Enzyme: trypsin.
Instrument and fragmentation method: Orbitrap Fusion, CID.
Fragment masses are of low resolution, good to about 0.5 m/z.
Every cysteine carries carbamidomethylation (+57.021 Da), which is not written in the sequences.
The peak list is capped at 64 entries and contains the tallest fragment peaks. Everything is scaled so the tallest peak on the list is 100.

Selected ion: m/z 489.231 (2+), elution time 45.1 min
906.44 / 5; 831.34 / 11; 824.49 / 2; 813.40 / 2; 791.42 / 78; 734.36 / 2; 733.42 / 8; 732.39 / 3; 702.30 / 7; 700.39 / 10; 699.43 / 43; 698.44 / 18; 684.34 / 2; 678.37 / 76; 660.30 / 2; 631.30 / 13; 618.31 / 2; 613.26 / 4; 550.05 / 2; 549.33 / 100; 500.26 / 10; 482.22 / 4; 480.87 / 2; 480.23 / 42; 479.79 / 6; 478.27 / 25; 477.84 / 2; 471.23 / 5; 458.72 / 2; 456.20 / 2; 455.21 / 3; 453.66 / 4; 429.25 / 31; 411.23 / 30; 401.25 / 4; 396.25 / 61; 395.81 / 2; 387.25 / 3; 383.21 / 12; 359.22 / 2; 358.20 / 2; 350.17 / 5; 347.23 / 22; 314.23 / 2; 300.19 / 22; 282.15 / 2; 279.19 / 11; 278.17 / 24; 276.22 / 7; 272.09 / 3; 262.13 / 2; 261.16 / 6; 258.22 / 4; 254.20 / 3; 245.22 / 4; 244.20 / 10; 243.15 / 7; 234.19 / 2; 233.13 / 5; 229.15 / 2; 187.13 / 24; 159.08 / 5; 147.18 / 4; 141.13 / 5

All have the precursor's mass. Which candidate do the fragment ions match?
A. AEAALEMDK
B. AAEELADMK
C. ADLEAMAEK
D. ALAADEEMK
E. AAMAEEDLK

The answer is C.

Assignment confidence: secure
Peak labels: y1 at 147.18, a2 at 159.08, b2 at 187.13, y2-H2O at 258.22, a3 at 272.09, y2 at 276.22, b3-H2O at 282.15, b3 at 300.19, y3 at 347.23, y7(2+) at 396.25, a4 at 401.25, b4-H2O at 411.23, b4 at 429.25, y4 at 478.27, p-H2O(2+) at 480.23, b5-H2O at 482.22, b5 at 500.26, y5 at 549.33, b6-H2O at 613.26, b6 at 631.30, y6-H2O at 660.30, y6 at 678.37, b7-H2O at 684.34, b7 at 702.30, y7 at 791.42, b8-H2O at 813.40, b8 at 831.34, y8 at 906.44